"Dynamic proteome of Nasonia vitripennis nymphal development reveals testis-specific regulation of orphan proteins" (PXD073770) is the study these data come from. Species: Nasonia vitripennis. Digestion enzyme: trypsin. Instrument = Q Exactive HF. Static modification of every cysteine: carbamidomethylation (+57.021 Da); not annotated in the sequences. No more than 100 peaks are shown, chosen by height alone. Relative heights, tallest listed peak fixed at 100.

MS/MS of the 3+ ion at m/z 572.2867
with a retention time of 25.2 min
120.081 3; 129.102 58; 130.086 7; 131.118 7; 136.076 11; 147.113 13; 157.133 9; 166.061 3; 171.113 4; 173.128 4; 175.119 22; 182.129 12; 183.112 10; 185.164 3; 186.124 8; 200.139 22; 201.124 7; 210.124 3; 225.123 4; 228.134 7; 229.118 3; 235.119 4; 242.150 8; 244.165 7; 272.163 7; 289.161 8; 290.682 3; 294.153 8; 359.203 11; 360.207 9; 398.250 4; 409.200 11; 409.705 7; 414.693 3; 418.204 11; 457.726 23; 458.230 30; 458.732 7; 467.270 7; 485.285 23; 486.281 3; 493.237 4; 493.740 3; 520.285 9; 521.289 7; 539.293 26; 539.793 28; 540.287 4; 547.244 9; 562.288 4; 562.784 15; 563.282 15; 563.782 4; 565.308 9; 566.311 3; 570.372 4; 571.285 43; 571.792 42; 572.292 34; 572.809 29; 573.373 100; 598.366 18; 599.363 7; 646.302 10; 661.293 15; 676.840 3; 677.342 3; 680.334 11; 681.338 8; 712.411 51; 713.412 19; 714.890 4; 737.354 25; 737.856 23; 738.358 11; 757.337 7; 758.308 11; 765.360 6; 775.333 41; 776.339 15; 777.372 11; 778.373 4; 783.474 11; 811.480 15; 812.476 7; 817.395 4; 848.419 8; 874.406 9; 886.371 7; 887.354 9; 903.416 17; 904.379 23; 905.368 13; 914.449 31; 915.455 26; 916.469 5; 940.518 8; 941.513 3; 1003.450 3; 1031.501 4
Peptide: RLQSINVENNEENR - 99%
Modified residues: none | Elemental formula: C68H115N25O27 | Precursor mass error: -0.7 ppm | Intensity explained: 25% | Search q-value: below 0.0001 | Source protein: Fructose-bisphosphate aldolase (100118253, A0A7M7Q3V4) | Species: Nasonia vitripennis | Residues the ladder does not order: R1-Q3
Fragment matches:
175.119: y1
289.161: y2
290.682: b5-H2O++
398.250: b3
418.204: y3
467.270: b4-H2O
485.285: b4
547.244: y4
570.372: a5
598.366: b5
661.293: y5
712.411: b6
713.412: b6 M+1
758.308: y6-NH3
775.333: y6
776.339: y6 M+1
811.480: b7
886.371: y7-H2O
887.354: y7-NH3
904.379: y7
940.518: b8
1003.450: y8